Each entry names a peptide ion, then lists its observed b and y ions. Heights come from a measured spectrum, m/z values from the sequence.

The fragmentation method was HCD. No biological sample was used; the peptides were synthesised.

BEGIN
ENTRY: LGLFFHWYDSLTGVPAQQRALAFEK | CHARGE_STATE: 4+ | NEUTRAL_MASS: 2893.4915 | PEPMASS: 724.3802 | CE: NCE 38
147.11|256 = y1
171.11|130 = b2
276.16|162 = y2
284.20|102 = b3
420.23|76 = y11+++
423.22|150 = y3
431.27|14 = b4
494.26|116 = y4
545.80|31 = y9++
578.33|13 = b5
581.32|113 = y10++
590.28|34 = b9++
607.34|36 = y5
629.85|1000 = y11++
633.80|13 = b10++
678.38|23 = y6
679.38|61 = y12++
707.89|140 = y13++
715.39|105 = b6
758.42|144 = y14++
834.48|34 = y7
858.48|22 = y16++
901.47|86 = b7
962.54|54 = y8
997.52|15 = y18++
1064.54|32 = b8
1090.60|56 = y9
1144.58|20 = b20++
1161.64|71 = y10
1179.56|63 = b9
1258.69|392 = y11
1266.59|91 = b10
1379.68|14 = b11
1414.78|28 = y13
1515.83|13 = y14
END

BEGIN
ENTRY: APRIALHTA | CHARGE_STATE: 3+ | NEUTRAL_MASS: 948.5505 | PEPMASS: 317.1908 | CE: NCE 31
163.10|19 = b3++
169.10|23 = b2
191.10|474 = y2
219.64|40 = b4++
255.16|64 = b5++
325.20|106 = b3
328.16|166 = y3
391.24|34 = y7++
430.76|1000 = b8++
438.28|576 = b4
439.76|96 = y8++
441.25|34 = y4
509.32|59 = b5
512.28|33 = y5
622.40|105 = b6
625.37|14 = y6
END

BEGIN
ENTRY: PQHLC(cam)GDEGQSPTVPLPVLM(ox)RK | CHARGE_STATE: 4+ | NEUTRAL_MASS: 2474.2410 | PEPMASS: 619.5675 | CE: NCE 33
147.11|109 = y1
226.12|120 = b2
318.65|74 = b5++
363.18|198 = b3
380.23|532 = y6++
404.67|326 = b7++
422.92|340 = y11+++
436.77|29 = y7++
450.25|59 = y3
451.94|59 = y12+++
469.20|212 = b8++
476.26|191 = b4
485.30|569 = y8++
497.71|202 = b9++
534.83|180 = y9++
561.74|184 = b10++
563.33|163 = y4
585.36|110 = y10++
605.25|199 = b11++
613.99|58 = y17+++
633.88|587 = y11++
636.29|164 = b5
662.40|64 = y5
677.40|278 = y12++
693.31|48 = b6
704.30|84 = b13++
753.84|44 = b14++
759.45|816 = y6
769.94|45 = y14++
808.34|215 = b7
872.54|41 = y7
937.38|122 = b8
969.59|1000 = y8
994.40|179 = b9
1122.46|136 = b10
1209.50|91 = b11
END

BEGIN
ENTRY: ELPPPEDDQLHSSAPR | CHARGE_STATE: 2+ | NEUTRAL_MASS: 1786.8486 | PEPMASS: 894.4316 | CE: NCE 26
243.13|23 = b2
272.17|6 = y2
340.19|6 = b3
517.27|7 = y5
654.33|6 = y6
676.32|28 = y12++
724.84|80 = y13++
767.42|5 = y7
773.37|1000 = y14++
895.47|13 = y8
1010.50|5 = y9
1351.62|26 = y12
1448.68|27 = y13
1545.73|6 = y14
END

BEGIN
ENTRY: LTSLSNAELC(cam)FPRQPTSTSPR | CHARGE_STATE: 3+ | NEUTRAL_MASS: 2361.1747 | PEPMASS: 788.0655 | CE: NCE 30
175.12|28 = y1
215.14|368 = b2
272.17|21 = y2
302.17|192 = b3
415.26|18 = b4
547.28|23 = y5
563.80|128 = y10++
616.33|15 = b6
637.34|68 = y11++
687.37|19 = b7
717.35|118 = y12++
745.38|48 = b13++
745.38|48 = y7
773.89|257 = y13++
838.41|349 = y14++
873.44|22 = y8
873.93|323 = y15++
930.95|382 = y16++
974.47|943 = y17++
1031.01|247 = y18++
1074.53|1000 = y19++
END

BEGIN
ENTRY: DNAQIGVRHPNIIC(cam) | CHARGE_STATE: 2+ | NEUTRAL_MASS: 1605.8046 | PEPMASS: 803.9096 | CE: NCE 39
179.05|374 = y1
230.08|1000 = b2
292.13|53 = y2
301.11|457 = b3
429.17|162 = b4
496.26|45 = b9++
542.26|32 = b5
544.78|23 = b10++
599.28|22 = b6
601.80|250 = b11++
616.31|47 = y5
658.35|18 = b12++
753.37|13 = y6
854.45|187 = b8
909.47|41 = y7
991.51|176 = b9
1008.54|27 = y8
1065.56|182 = y9
1178.65|93 = y10
1202.60|38 = b11
1306.70|24 = y11
1377.74|12 = y12
END

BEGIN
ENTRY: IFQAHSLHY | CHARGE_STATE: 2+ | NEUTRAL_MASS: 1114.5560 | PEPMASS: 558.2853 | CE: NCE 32
182.08|292 = y1
261.16|430 = b2
319.14|789 = y2
328.66|115 = y5++
364.18|71 = y6++
389.22|247 = b3
428.21|205 = y7++
432.22|178 = y3
460.26|73 = b4
467.75|138 = b8++
501.74|987 = y8++
519.26|579 = y4
597.31|97 = b5
656.32|769 = y5
684.35|283 = b6
727.35|1000 = y6
797.43|184 = b7
855.41|605 = y7
934.49|22 = b8
1002.48|470 = y8
END

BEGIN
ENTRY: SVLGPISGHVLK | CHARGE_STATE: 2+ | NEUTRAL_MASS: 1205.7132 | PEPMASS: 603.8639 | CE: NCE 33
147.11|151 = y1
187.11|678 = b2
260.20|114 = y2
300.19|95 = b3
357.21|52 = b4
359.27|47 = y3
425.76|580 = y8++
454.27|353 = b5
454.27|353 = y9++
496.32|76 = y4
510.81|178 = y10++
553.35|169 = y5
560.35|27 = y11++
640.38|618 = y6
753.46|209 = y7
848.46|29 = b9
850.51|578 = y8
907.54|1000 = y9
947.53|23 = b10
1020.62|421 = y10
1060.61|19 = b11
END

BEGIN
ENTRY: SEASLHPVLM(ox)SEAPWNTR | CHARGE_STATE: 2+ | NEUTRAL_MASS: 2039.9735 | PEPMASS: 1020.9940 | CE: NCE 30
175.12|41 = y1
288.12|44 = b3
375.15|152 = b4
488.24|49 = b5
625.29|891 = b6
673.34|262 = y5
708.85|179 = y12++
722.35|32 = b7
744.38|214 = y6
777.38|402 = y13++
821.42|107 = b8
877.44|44 = y15++
912.96|184 = y16++
934.50|90 = b9
960.45|160 = y8
1081.53|42 = b10
1107.49|92 = y9
1220.57|151 = y10
1319.64|33 = y11
1368.65|48 = b13
1416.69|1000 = y12
1553.75|45 = y13
END

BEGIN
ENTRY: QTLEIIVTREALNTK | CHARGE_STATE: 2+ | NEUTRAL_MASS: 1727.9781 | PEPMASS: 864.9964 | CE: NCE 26
147.11|277 = y1
230.11|338 = b2
248.16|354 = y2
362.20|482 = y3
472.24|517 = b4
475.29|263 = y4
546.32|190 = y5
585.32|384 = b5
629.38|239 = y11++
741.42|243 = b13++
791.94|273 = b14++
800.97|268 = y14++
932.52|434 = y8
1031.58|653 = y9
1144.67|1000 = y10
1254.71|236 = b11
1257.75|244 = y11
1367.79|256 = b12
1481.83|390 = b13
1499.88|265 = y13
END

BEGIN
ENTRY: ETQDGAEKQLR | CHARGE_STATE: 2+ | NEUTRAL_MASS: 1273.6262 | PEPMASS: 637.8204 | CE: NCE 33
175.12|204 = y1
231.10|74 = b2
288.20|167 = y2
401.23|400 = y7++
416.26|228 = y3
458.75|128 = y8++
474.18|57 = b4
522.78|295 = y9++
544.36|453 = y4
573.30|365 = y10++
673.40|416 = y5
744.44|202 = y6
801.46|1000 = y7
916.48|896 = y8
1044.54|288 = y9
END

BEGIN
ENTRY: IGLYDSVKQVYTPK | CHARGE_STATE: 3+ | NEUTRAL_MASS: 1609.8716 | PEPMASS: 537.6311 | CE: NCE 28
147.11|6 = y1
171.11|74 = b2
244.17|99 = y2
284.20|17 = b3
345.21|27 = y3
432.25|12 = y7++
481.79|3 = y8++
502.77|3 = b9++
508.28|16 = y4
525.30|30 = y9++
562.29|4 = b5
582.82|66 = y10++
607.34|13 = y5
649.32|2 = b6
664.35|206 = y11++
684.36|2 = b12++
720.89|246 = y12++
732.89|3 = b13++
735.40|31 = y6
749.40|1000 = y13++
863.50|26 = y7
876.48|2 = b8
962.57|8 = y8
1004.54|2 = b9
1049.60|9 = y9
1164.63|12 = y10
END

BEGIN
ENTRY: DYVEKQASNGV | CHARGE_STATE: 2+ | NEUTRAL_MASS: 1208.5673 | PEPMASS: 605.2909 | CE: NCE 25
118.09|48 = y1
175.11|234 = y2
279.10|1000 = b2
289.15|108 = y3
376.18|77 = y4
378.17|308 = b3
382.18|3 = b6++
416.71|5 = y8++
417.70|8 = b7++
447.22|45 = y5
461.22|12 = b8++
466.25|188 = y9++
507.21|109 = b4
518.24|28 = b9++
546.75|226 = b10++
547.78|13 = y10++
575.28|49 = y6
635.30|25 = b5
703.37|243 = y7
763.36|71 = b6
832.42|513 = y8
834.40|197 = b7
921.43|110 = b8
931.48|409 = y9
1035.47|73 = b9
1092.50|51 = b10
END

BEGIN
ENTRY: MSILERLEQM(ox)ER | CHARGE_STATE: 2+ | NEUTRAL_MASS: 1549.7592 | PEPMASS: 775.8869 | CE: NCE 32
175.12|1000 = y1
219.08|353 = b2
304.16|139 = y2
332.16|198 = b3
489.25|342 = y7++
579.26|224 = y4
610.31|58 = y9++
730.39|356 = b6
821.38|185 = y6
972.52|481 = b8
1100.58|129 = b9
1376.65|192 = b11
END